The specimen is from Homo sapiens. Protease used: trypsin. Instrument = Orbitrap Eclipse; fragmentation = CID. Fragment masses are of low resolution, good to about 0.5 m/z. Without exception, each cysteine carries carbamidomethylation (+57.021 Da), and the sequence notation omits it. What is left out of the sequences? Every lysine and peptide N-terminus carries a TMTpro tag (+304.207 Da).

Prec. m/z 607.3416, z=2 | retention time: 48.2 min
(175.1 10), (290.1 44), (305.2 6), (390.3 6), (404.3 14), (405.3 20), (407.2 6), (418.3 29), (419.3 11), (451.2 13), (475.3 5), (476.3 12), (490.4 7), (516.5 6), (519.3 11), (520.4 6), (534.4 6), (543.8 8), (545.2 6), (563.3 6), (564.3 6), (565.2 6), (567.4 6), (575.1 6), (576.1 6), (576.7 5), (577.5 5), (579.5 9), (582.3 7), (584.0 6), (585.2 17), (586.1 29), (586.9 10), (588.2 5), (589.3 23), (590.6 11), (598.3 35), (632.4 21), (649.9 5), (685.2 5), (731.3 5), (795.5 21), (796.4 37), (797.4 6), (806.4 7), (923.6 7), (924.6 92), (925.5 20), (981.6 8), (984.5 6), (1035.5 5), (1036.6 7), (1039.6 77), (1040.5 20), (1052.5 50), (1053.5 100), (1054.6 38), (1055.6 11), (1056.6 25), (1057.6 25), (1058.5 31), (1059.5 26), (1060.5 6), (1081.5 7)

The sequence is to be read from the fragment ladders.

The 2+ precursor ion, m/z 607.3416, has neutral mass 1212.669 Da.

y-ion series, C-terminus onward, starting at 19.018 (water plus a proton):
y1 175.1: +156.1 = R
y2 290.1: +115.0 = D
y4 582.3: +292.2 = possibly E + Y
y6 796.4: +214.1 = possibly D + V, or L/I + T
The last y ion falls 417.3 short of MH+, which corresponds to L/I with the terminal +304.21

b ladder (N-terminus first), start = proton (1.007):
b1 418.3: +417.3 = L/I with the terminal +304.21
b2 519.3: +101.0 = T
b3 632.4: +113.1 = L/I
b4 795.5: +163.1 = Y
b5 924.6: +129.1 = E
b6 1039.6: +115.0 = D
Between the last b ion and the whole peptide (MH+ - H2O): 156.1 = R

Record: peptide ITLYEDR, matched; mass 1212.667 Da, calculated. The mass differences alone cannot distinguish L from I.

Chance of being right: 85%
Close rivals: ITIYEDR (15%)
Marked peaks under the best match:
175.1  y1
290.1  y2
390.3  a1
418.3  b1
519.3  b2
564.3  y4-18
582.3  y4
598.3  prec-18(2+)
632.4  b3
795.5  b4
796.4  y6
797.4  y6 M+1
924.6  b5
925.5  b5 M+1
1039.6  b6
1040.5  b6 M+1